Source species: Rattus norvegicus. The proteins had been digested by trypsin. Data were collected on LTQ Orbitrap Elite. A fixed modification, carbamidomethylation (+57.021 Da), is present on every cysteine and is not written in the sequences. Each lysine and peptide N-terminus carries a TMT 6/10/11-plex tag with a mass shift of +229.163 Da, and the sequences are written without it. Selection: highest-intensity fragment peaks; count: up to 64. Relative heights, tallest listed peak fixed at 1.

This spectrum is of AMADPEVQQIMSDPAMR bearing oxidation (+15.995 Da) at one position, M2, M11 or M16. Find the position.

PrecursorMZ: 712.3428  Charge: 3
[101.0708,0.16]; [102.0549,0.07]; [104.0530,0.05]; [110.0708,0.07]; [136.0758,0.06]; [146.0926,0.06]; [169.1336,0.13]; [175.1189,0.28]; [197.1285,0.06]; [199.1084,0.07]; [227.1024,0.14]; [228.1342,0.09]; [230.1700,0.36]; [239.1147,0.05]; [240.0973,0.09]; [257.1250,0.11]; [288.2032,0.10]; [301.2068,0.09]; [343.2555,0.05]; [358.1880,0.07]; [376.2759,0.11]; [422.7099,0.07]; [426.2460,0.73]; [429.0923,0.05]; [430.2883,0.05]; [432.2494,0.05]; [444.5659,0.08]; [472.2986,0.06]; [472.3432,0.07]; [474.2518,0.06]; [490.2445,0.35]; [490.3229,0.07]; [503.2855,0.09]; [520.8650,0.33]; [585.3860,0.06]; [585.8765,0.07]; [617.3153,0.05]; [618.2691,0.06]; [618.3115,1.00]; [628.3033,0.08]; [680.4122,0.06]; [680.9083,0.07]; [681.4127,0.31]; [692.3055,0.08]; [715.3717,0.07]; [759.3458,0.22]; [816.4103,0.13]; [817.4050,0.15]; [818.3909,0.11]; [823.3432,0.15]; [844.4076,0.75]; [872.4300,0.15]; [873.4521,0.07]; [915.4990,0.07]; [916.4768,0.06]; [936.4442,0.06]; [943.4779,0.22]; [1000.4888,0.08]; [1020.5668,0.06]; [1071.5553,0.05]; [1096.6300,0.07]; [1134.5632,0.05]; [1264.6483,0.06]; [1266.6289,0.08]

y4 at 490.2445 and y6 at 692.3055: consistent with M16, not with M11. For y4 at 490.2445, b4 at 618.3115 and b7 at 943.4779, M16 gives a match and placement on M2 gives none. The modification sits at M16, so the peptide is AMADPEVQQIMSDPAM(+15.99)R.

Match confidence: 99%
Peak assignments:
* 618.3115 = b4
* 844.4076 = b6
* 426.2460 = y4-CH4SO
* 230.1700 = cleaved tag
* 490.2445 = y4
* 175.1189 = y1
* 943.4779 = b7
* 759.3458 = y7-CH4SO
* 101.0708 = Imm-Q
* 872.4300 = y8-CH4SO
* 823.3432 = y7
* 816.4103 = a6
* 503.2855 = b3
* 301.2068 = b1
* 628.3033 = y6-CH4SO
* 692.3055 = y6
* 1000.4888 = y9-CH4SO
* 715.3717 = b5
* 102.0549 = Imm-E
* 432.2494 = b2
* 104.0530 = Imm-M